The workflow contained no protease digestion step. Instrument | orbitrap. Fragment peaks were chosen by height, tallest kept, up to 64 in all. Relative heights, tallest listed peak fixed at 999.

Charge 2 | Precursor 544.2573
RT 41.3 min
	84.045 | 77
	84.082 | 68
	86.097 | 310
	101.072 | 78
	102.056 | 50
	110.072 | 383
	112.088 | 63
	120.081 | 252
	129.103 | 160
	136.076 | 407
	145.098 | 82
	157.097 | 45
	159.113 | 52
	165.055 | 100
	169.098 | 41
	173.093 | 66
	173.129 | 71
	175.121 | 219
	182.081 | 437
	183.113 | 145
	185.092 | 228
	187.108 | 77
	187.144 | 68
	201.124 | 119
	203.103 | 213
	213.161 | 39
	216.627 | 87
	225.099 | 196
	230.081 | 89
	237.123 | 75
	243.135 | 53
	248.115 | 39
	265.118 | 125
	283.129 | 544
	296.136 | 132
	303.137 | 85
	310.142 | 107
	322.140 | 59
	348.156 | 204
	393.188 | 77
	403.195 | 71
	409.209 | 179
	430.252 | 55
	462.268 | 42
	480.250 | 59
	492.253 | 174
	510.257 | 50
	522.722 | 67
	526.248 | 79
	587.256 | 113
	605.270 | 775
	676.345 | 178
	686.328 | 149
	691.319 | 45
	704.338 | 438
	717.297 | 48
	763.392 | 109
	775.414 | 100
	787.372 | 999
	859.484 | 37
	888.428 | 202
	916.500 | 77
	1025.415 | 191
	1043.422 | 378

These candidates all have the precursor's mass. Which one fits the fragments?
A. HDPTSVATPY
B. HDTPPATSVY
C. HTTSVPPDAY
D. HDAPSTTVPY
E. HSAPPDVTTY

Final answer: E, HSAPPDVTTY.

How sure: 0.99
Marked peaks: imm H = 110.072 | imm Y = 136.076 | int(AP) = 169.098 | int(VT-CO) = 173.129 | y1 = 182.081 | int(VT-H2O) = 183.113 | int(TT-H2O) = 185.092 | int(VT) = 201.124 | int(TT) = 203.103 | b2 = 225.099 | y2-H2O = 265.118 | y2 = 283.129 | b3 = 296.136 | b6 2+ = 303.137 | int(PPD) = 310.142 | b4 = 393.188 | b8 2+ = 403.195 | int(PPDV) = 409.209 | int(PPDVT) = 510.257 | b6-H2O = 587.256 | b6 = 605.270 | a7 = 676.345 | b7-H2O = 686.328 | b7 = 704.338 | b8-H2O = 787.372 | b9-H2O = 888.428